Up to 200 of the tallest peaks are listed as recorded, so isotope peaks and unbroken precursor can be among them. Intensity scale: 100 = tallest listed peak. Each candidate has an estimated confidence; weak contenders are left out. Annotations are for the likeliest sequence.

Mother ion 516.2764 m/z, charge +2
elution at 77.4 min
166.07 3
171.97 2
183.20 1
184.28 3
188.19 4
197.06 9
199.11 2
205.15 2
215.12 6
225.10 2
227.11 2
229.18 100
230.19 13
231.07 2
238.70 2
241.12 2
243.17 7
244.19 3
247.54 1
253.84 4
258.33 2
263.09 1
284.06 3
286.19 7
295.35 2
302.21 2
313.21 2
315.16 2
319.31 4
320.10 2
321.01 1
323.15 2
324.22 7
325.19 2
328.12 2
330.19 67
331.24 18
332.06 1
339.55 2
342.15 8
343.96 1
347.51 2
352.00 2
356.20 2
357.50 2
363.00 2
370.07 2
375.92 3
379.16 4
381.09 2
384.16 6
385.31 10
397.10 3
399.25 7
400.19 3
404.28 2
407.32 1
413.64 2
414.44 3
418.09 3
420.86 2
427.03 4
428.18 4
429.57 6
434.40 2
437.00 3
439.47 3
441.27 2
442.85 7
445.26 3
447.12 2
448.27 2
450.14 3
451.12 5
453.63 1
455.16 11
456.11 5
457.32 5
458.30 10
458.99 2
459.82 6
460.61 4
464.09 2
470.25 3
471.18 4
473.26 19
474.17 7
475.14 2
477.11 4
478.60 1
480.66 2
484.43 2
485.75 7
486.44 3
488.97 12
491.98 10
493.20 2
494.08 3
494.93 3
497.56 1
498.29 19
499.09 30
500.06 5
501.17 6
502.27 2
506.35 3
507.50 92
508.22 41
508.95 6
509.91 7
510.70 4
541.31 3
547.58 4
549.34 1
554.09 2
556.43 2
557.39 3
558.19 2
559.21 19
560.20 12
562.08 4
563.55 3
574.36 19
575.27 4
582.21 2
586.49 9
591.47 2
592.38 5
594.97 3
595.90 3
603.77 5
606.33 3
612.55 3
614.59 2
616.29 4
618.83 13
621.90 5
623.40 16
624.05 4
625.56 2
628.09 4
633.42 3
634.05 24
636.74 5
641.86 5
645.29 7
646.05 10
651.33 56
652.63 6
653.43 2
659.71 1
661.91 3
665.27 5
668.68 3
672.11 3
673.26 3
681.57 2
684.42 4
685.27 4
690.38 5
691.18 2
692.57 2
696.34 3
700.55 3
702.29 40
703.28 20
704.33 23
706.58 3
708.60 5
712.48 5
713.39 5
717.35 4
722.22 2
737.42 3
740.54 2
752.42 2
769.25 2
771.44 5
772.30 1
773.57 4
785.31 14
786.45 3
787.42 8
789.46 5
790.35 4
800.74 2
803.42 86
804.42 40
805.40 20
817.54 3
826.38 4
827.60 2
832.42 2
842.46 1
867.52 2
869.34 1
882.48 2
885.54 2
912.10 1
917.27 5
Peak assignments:
ion	m/z
y2 +PL	229.18
y3 +T	330.19
y4 +Q	458.30
y5 +T	559.21
y6 +M	690.38
y7 +V	789.46
b2 +EI	243.17
b3 +V	342.15
b4 +M	473.26
b5 +T	574.36
b6 +Q	702.29
b7 +T	803.42
y5-H2O	541.31
y7-H2O	771.44
b3-H2O	324.22
b4-H2O	455.16
b7-H2O	785.31
b8-H2O	882.48
a2	215.12
prec-H2O^2	507.50
prec-NH3^2	508.22
b4-H2O iso1	456.11
b4 iso1	474.17
b5 iso1	575.27
b6 iso1	703.28
y7-H2O iso1	772.30
b7 iso1	804.42
Assignment: EIVMTQTPL, 99%
PTMs: none | Calculated monoisotopic mass: 1030.5369 Da | Error: +1.3 ppm | Bonds covered: 6 of 8 | From protein: Immunoglobulin kappa variable 2D-26 (IGKV2D-26, A0A0A0MRZ7)

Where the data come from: Species of origin: Homo sapiens. The sample: method: Orbitrap Fusion Lumos, chymotrypsin digest, CID. Enzymatic digestion was performed using chymotrypsin. The fragments were produced by CID. MS2 resolution: low (0.5 m/z tolerance).